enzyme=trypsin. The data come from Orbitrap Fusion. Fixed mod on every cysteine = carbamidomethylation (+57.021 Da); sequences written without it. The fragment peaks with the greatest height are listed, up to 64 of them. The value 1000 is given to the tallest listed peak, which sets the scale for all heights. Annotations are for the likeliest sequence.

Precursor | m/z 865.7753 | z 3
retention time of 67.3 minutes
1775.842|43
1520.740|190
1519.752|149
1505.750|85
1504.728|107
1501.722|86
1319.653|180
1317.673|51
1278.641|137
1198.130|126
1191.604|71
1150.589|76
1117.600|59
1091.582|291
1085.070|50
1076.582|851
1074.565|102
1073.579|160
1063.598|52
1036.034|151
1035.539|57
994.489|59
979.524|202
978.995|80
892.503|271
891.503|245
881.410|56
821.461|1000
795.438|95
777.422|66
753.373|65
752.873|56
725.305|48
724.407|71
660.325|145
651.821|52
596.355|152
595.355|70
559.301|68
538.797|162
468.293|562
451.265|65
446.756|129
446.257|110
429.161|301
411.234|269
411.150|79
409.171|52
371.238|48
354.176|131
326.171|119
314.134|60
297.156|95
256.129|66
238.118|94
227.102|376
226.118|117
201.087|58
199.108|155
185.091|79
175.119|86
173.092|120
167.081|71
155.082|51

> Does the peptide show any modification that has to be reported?
No modifications to list.

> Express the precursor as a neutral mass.
The m/z less the proton mass (1.00728), all multiplied by 3, is 2594.304 Da.

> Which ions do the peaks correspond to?
  175.119 y1 +R
  371.238 y3 +PV
  468.293 y4 +P
  596.355 y5 +Q
  724.407 y6 +Q
  821.461 y7 +P
  411.234 y7^2
  979.524 y9 +SA
  1076.582 y10 +P
  538.797 y10^2
  1191.604 y11 +D
  1278.641 y12 +S
  1504.728 y14 +PE
  752.873 y14^2
  978.995 y18^2
  1035.539 y19^2 +L
  1085.070 y20^2 +V
  1198.130 y22^2 +PE
  201.087 b2 +EA
  795.438 b7
  1091.582 b10 +PAQ
  1317.673 b12 +PE
  1519.752 b14 +SD
  451.265 y4-NH3
  409.171 b4-H2O
  777.422 b7-H2O
  1073.579 b10-H2O
  1074.565 b10-NH3
  1501.722 b14-H2O
  173.092 a2
  167.081 internal PS-H2O
  185.091 internal PS
  199.108 internal PE-CO
  226.118 internal QP
  227.102 internal PE
  238.118 internal PSA-H2O
  256.129 internal PSA
  297.156 internal PAQ
  314.134 internal PES
  326.171 internal PEV
  354.176 internal PQQ
  429.161 internal PESD
  595.355 internal PEVLR
  753.373 y14^2 M+1

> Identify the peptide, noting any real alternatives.
EAPEVLRPAQPESDPSAPQQPPVR (firm, 99%)

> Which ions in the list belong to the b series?
b2, b7, b10, b12 and b14.

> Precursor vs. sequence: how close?
Calculation gives m/z 865.7769, hence an error of -1.9 ppm.